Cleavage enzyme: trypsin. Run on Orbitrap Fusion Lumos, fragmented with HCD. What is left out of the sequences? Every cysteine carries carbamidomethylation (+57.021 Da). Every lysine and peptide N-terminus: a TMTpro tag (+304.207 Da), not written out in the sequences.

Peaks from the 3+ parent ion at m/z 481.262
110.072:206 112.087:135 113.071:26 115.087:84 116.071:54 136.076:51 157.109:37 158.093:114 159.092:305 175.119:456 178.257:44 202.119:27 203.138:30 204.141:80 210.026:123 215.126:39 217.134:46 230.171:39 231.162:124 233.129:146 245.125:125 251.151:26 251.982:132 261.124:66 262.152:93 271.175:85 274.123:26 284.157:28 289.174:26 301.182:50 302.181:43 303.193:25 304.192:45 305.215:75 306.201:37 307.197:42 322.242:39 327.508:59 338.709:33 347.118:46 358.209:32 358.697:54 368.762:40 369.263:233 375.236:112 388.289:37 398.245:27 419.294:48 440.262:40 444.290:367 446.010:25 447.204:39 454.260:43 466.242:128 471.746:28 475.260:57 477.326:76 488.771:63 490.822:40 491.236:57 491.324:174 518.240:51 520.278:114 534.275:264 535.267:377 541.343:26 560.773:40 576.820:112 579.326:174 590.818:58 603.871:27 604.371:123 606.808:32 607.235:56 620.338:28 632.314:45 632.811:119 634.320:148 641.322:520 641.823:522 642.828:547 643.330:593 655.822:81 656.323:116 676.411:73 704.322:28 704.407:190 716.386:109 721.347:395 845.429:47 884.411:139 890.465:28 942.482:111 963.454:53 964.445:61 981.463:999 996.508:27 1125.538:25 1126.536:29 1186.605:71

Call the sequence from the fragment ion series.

Precursor at m/z 481.262 and 3+, hence neutral mass 1440.764 Da.

y series | from C-terminus | start H2O + H+ (19.018):
y1 175.119: +156.101 = R
y2 262.152: +87.033 = S
y3 375.236: +113.084 = L/I
y4 535.267: +160.031 = C(+57.02)
y5 721.347: +186.080 = W
y6 884.411: +163.064 = Y
y7 981.463: +97.052 = P
The gap from the last y ion to the whole peptide (MH+) is 460.31, which corresponds to R with the terminal +304.21

matched_peptide = RPYWCISR; calculated_mass = 1440.762 Da. Note that the steps do not separate L from I.

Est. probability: 99%
Peak identities: 112.087 imm R-17, 136.076 imm Y, 157.109 y1-18, 158.093 y1-17, 159.092 imm W, 175.119 y1, 231.162 b1^2, 245.125 y2-17, 262.152 y2, 271.175 b2-17^2, 305.215 whole tag, 358.209 y3-17, 375.236 y3, 447.204 internal PYW, 454.260 b4^2, 475.260 precursor-18^3, 491.236 y7^2, 518.240 y4-17, 534.275 b5^2, 535.267 y4, 541.343 b2-17, 590.818 b6^2, 607.235 internal PYWC, 704.322 y5-17, 704.407 b3-17, 721.347 y5, 884.411 y6, 963.454 y7-18, 964.445 y7-17, 981.463 y7